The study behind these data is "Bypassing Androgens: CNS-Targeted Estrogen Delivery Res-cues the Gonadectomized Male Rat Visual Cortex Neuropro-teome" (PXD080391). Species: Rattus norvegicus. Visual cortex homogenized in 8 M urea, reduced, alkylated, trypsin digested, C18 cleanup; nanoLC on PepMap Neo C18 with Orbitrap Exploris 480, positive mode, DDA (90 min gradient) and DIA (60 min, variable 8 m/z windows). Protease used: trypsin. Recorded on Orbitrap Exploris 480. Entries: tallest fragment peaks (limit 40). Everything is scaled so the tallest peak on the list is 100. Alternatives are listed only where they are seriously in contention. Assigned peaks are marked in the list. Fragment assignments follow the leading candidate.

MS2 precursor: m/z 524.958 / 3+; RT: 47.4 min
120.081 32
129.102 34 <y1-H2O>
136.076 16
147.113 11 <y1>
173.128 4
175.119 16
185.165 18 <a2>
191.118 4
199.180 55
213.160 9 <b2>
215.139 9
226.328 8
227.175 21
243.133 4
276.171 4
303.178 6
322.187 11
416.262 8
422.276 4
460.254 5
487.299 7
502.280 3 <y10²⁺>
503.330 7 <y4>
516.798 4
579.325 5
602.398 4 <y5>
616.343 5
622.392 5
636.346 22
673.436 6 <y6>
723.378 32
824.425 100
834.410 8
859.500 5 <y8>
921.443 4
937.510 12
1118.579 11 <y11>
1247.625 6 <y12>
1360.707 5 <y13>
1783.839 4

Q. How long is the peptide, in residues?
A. 15 residues in total.

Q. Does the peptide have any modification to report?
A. No, there is none to report.

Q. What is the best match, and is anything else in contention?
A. VLIEDGSGEAVLSRK (99%)
Likely also present: LLTSGYLQR (2+), giving y1 175.119 | b2 227.175 | y2 303.178 | y3 416.262 | y4 579.325 | y5 636.346 | y6 723.378 | y7 824.425 | y8 937.510